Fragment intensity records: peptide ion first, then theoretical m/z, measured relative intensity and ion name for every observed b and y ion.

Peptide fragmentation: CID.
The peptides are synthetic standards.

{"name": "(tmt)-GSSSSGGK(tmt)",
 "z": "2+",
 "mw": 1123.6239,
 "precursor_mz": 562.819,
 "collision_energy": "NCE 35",
 "peak_mz": [548.288, 433.297, 490.319, 664.383, 838.447, 751.415, 577.351, 461.256, 374.224, 376.276, 635.320, 749.363, 287.192, 692.341, 419.727, 289.179],
 "i": [1.00, 0.86, 0.81, 0.80, 0.75, 0.71, 0.66, 0.61, 0.48, 0.48, 0.41, 0.41, 0.36, 0.27, 0.14, 0.02],
 "assignment": ["b4", "y2", "y3", "y5", "y7", "y6", "y4", "b3", "b2", "y1", "b5", "b7", "b1", "b6", "y7++", "y4++"]}

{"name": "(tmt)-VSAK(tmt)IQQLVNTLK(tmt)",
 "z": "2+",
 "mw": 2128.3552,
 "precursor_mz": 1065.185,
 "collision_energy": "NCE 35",
 "peak_mz": [901.069, 844.566, 704.450, 957.650, 1425.919, 1172.720, 376.276, 803.519, 821.009, 1326.851, 1213.767, 1085.708, 1044.661, 916.603, 1285.804, 1539.962, 489.360, 770.485, 590.407, 1754.094, 663.929, 713.463, 822.035, 1801.131, 607.387, 1641.010, 1643.062, 857.553, 877.551, 416.271, 487.308, 1714.099, 329.239, 543.358, 458.805, 522.834, 643.406],
 "i": [1.00, 0.67, 0.66, 0.60, 0.59, 0.51, 0.48, 0.47, 0.42, 0.42, 0.41, 0.35, 0.34, 0.33, 0.33, 0.33, 0.29, 0.29, 0.25, 0.23, 0.20, 0.20, 0.20, 0.20, 0.17, 0.14, 0.14, 0.13, 0.13, 0.08, 0.08, 0.06, 0.05, 0.04, 0.03, 0.02, 0.01],
 "assignment": ["y12++", "b4", "y4", "b5", "b9", "y8", "y1", "y5", "b11++", "b8", "b7", "b6", "y7", "y6", "y9", "b10", "y2", "b10++", "y3", "b12", "b8++", "b9++", "y10++", "y12", "b7++", "b11", "y10", "y11++", "b12++", "b2", "b3", "y11", "b1", "b6++", "y6++", "y7++", "y9++"]}

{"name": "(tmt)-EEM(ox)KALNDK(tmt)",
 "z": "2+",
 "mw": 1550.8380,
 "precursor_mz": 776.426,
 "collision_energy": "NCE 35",
 "peak_mz": [376.276, 635.291, 488.255, 588.792, 1064.597, 917.562, 718.430, 1193.640, 359.213, 1176.577, 491.303, 605.346, 834.423, 1061.550, 474.257, 789.467, 459.285, 947.507, 532.802, 597.323, 531.279, 763.386, 395.237],
 "i": [1.00, 0.84, 0.68, 0.65, 0.57, 0.56, 0.43, 0.34, 0.33, 0.33, 0.29, 0.15, 0.10, 0.10, 0.09, 0.08, 0.05, 0.05, 0.04, 0.04, 0.03, 0.02, 0.01],
 "assignment": ["y1", "b3", "b2", "b8++", "y7", "y6", "y4", "y8", "b1", "b8", "y2", "y3", "b5", "b7", "b6++", "y5", "y6++", "b6", "y7++", "y8++", "b7++", "b4", "y5++"]}

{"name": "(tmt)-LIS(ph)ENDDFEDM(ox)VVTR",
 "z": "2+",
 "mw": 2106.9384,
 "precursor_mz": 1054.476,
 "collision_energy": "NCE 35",
 "peak_mz": [1012.477, 981.449, 866.422, 883.353, 1127.504, 865.408, 621.339, 1096.476, 752.379, 826.811, 1243.545, 1356.574, 1485.616, 1487.614, 736.366, 1242.531, 1372.587, 474.303, 456.338, 1733.718, 343.254, 743.312, 678.790, 1652.615, 375.235, 1634.649, 1933.834, 623.337, 1765.699, 506.742, 1832.786, 564.255],
 "i": [1.00, 0.66, 0.52, 0.43, 0.31, 0.25, 0.23, 0.16, 0.15, 0.14, 0.14, 0.14, 0.14, 0.14, 0.13, 0.13, 0.13, 0.12, 0.11, 0.11, 0.08, 0.08, 0.07, 0.07, 0.06, 0.06, 0.06, 0.05, 0.05, 0.02, 0.02, 0.01],
 "assignment": ["y8", "b6", "b5", "y14++", "y9", "y7", "y5", "b7", "b4", "y13++", "b8", "y11", "y12", "b10", "y6", "y10", "b9", "y4", "b2", "b12", "b1", "y12++", "y11++", "y13", "y3", "b11", "b14", "b3", "y14", "y8++", "b13", "y9++"]}

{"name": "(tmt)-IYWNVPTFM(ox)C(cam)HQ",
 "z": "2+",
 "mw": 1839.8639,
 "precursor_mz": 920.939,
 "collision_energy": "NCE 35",
 "peak_mz": [905.508, 936.370, 806.440, 847.905, 1250.677, 343.254, 506.318, 692.397, 839.317, 1103.609, 1397.713, 1498.624, 444.166, 591.201, 738.270, 1035.439, 1149.482, 1335.561, 1557.743, 284.135],
 "i": [1.00, 0.44, 0.37, 0.33, 0.15, 0.11, 0.11, 0.11, 0.11, 0.11, 0.11, 0.11, 0.07, 0.07, 0.07, 0.07, 0.07, 0.07, 0.07, 0.04],
 "assignment": ["b5", "y7", "b4", "b11++", "b8", "b1", "b2", "b3", "y6", "b7", "b9", "y11", "y3", "y4", "y5", "y8", "y9", "y10", "b10", "y2"]}

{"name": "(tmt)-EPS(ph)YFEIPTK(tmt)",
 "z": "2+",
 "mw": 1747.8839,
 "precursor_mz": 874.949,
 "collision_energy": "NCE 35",
 "peak_mz": [574.376, 816.503, 687.460, 359.213, 376.276, 1175.522, 1126.635, 1293.633, 1390.686, 1062.438, 963.571, 477.323, 933.396, 786.327, 563.821, 456.266, 1373.623, 623.264, 647.320, 695.846, 1272.575],
 "i": [1.00, 0.71, 0.62, 0.53, 0.38, 0.37, 0.32, 0.32, 0.28, 0.23, 0.20, 0.13, 0.10, 0.09, 0.07, 0.05, 0.05, 0.04, 0.03, 0.03, 0.03],
 "assignment": ["y3", "y5", "y4", "b1", "y1", "b7", "y7", "y8", "y9", "b6", "y6", "y2", "b5", "b4", "y7++", "b2", "b9", "b3", "y8++", "y9++", "b8"]}

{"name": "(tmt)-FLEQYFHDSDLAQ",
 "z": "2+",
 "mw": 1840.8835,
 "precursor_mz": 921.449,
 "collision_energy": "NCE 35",
 "peak_mz": [848.414, 756.354, 812.896, 655.324, 1057.556, 747.424, 785.342, 1194.615, 597.811, 698.840, 619.365, 910.487, 1309.641, 490.323, 1511.700, 377.239, 932.411, 1095.474],
 "i": [1.00, 0.74, 0.71, 0.17, 0.17, 0.14, 0.07, 0.07, 0.06, 0.06, 0.05, 0.04, 0.04, 0.02, 0.02, 0.01, 0.01, 0.01],
 "assignment": ["b12++", "b10++", "b11++", "b8++", "b6", "b4", "y7", "b7", "b7++", "b9++", "b3", "b5", "b8", "b2", "b10", "b1", "y8", "y9"]}

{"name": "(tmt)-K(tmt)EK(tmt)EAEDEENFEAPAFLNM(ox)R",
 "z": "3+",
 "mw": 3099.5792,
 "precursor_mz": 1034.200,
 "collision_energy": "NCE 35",
 "peak_mz": [759.443, 1083.562, 1119.081, 945.507, 888.485, 701.929, 864.440, 935.477, 823.964, 1014.436, 1019.041, 1583.716, 601.889, 1276.660, 1202.771, 1333.202, 1463.741, 1390.223, 716.471, 1064.519, 1211.588, 1325.631, 587.428, 637.408, 1193.065, 1454.673, 537.368, 549.281, 696.350, 1167.607, 1257.586, 767.387, 949.915, 1402.851, 1517.878, 1698.743],
 "i": [1.00, 0.63, 0.56, 0.29, 0.25, 0.17, 0.16, 0.13, 0.11, 0.11, 0.10, 0.10, 0.09, 0.08, 0.07, 0.07, 0.07, 0.06, 0.05, 0.05, 0.05, 0.05, 0.04, 0.03, 0.03, 0.03, 0.02, 0.02, 0.02, 0.02, 0.02, 0.01, 0.01, 0.01, 0.01, 0.01],
 "assignment": ["b7++", "b12++", "b13++", "b10++", "b9++", "b6++", "y7", "y8", "b8++", "y17++", "b11++", "y13", "b4++", "b16++", "b4", "b17++", "b19++", "b18++", "b2", "y9", "y10", "y11", "b1", "b5++", "y18++", "y12", "b3++", "y4", "y5", "b14++", "y19++", "y6", "y16++", "b6", "b7", "y14"]}

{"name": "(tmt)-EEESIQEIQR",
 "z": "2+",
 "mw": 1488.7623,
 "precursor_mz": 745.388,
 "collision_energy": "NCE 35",
 "peak_mz": [1074.515, 873.479, 617.298, 817.414, 1002.521, 416.262, 704.330, 488.255, 945.473, 1187.599, 1131.564, 1315.658, 359.213, 673.363, 786.447, 545.304, 303.178],
 "i": [1.00, 0.67, 0.58, 0.53, 0.49, 0.48, 0.48, 0.45, 0.45, 0.42, 0.41, 0.40, 0.33, 0.19, 0.17, 0.14, 0.05],
 "assignment": ["b7", "y7", "b3", "b5", "y8", "y3", "b4", "b2", "b6", "b8", "y9", "b9", "b1", "y5", "y6", "y4", "y2"]}

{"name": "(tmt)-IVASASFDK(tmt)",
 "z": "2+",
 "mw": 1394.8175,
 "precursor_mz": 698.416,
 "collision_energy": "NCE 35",
 "peak_mz": [376.276, 1020.556, 1053.578, 954.509, 343.254, 442.323, 883.472, 513.360, 725.403, 600.392, 671.429, 796.440, 638.371, 491.303, 758.461, 905.529, 398.724],
 "i": [1.00, 0.93, 0.74, 0.53, 0.47, 0.45, 0.44, 0.35, 0.32, 0.23, 0.23, 0.19, 0.13, 0.12, 0.12, 0.04, 0.01],
 "assignment": ["y1", "b8", "y8", "y7", "b1", "b2", "y6", "b3", "y4", "b4", "b5", "y5", "y3", "y2", "b6", "b7", "y5++"]}

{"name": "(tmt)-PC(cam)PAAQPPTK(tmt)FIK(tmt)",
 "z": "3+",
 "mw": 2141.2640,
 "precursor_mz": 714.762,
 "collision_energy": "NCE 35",
 "peak_mz": [644.923, 993.686, 854.439, 376.276, 1288.839, 487.254, 827.463, 828.516, 884.005, 636.428, 655.344, 596.397, 726.381, 489.360, 497.347, 753.929, 1191.786, 744.471, 547.871, 908.531, 1094.734, 327.223, 584.306, 779.990],
 "i": [1.00, 0.84, 0.42, 0.20, 0.16, 0.14, 0.14, 0.14, 0.11, 0.10, 0.08, 0.07, 0.07, 0.06, 0.06, 0.06, 0.06, 0.04, 0.03, 0.02, 0.02, 0.01, 0.01, 0.01],
 "assignment": ["y7++", "y4", "b6", "y1", "y7", "b2", "b11++", "y11++", "b12++", "y3", "b4", "y6++", "b5", "y2", "y4++", "b10++", "y6", "y9++", "y5++", "y12++", "y5", "b1", "b3", "y10++"]}

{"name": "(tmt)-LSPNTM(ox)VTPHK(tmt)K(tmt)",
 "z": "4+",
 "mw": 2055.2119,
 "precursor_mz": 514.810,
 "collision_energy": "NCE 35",
 "peak_mz": [484.326, 534.850, 584.384, 472.620, 641.382, 323.220, 376.276, 430.286, 435.800, 657.902, 290.869, 438.937, 356.903, 889.465, 708.426, 742.430, 367.270, 560.988, 527.339, 343.254, 542.985, 662.350, 988.534, 389.925, 1089.581],
 "i": [1.00, 0.50, 0.44, 0.15, 0.15, 0.13, 0.12, 0.12, 0.12, 0.11, 0.10, 0.10, 0.07, 0.06, 0.05, 0.05, 0.04, 0.04, 0.03, 0.02, 0.02, 0.02, 0.02, 0.01, 0.01],
 "assignment": ["y4++", "y5++", "y6++", "y8+++", "b4", "y4+++", "y1", "b2", "y3++", "y7++", "y3+++", "y7+++", "y5+++", "b6", "y8++", "b5", "y2++", "b11+++", "b3", "b1", "y10+++", "b10++", "b7", "y6+++", "b8"]}